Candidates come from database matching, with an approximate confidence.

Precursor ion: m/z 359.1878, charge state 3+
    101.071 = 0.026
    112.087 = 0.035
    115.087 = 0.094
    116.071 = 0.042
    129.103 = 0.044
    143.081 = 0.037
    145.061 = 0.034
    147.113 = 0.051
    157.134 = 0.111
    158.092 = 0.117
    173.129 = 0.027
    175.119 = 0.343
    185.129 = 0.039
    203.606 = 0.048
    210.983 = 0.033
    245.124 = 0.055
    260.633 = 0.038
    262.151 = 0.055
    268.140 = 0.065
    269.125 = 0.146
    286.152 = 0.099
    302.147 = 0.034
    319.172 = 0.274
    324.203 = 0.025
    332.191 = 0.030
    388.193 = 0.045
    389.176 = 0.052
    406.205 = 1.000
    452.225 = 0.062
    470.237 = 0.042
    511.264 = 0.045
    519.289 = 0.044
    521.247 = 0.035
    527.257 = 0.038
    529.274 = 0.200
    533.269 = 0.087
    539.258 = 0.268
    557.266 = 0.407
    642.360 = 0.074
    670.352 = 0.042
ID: ERPSSISGSR (prob. 99%)
Mass error: -0.2 ppm
Bond coverage: 7 of 9
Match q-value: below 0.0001
Protein match: Surfactin synthase subunit 2 (srfAB, Q04747)
Measured neutral mass: 1074.542 Da
Stretches of unproven order: E1-R2, P3-S4
Labelled peaks:
m/z 175.12: y1
m/z 262.15: y2
m/z 319.17: y3
m/z 406.21: y4
m/z 203.61: y4^2
m/z 519.29: y5
m/z 286.15: b2
m/z 470.24: b4
m/z 557.27: b5
m/z 670.35: b6
m/z 158.09: y1-NH3
m/z 245.12: y2-NH3
m/z 302.15: y3-NH3
m/z 388.19: y4-H2O
m/z 389.18: y4-NH3
m/z 268.14: b2-H2O
m/z 269.13: b2-NH3
m/z 452.23: b4-H2O
m/z 539.26: b5-H2O
m/z 529.27: a5
m/z 642.36: a6
m/z 145.06: internal SG
m/z 112.09: R-NH3 immonium

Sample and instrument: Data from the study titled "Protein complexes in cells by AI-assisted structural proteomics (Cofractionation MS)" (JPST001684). The specimen is from Bacillus subtilis subsp. subtilis str. 168. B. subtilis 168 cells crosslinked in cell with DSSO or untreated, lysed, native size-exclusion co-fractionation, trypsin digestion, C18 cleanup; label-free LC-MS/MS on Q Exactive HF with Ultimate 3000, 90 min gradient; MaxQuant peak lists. Sample conditions: strain: 168. Proteins were cut into peptides with trypsin.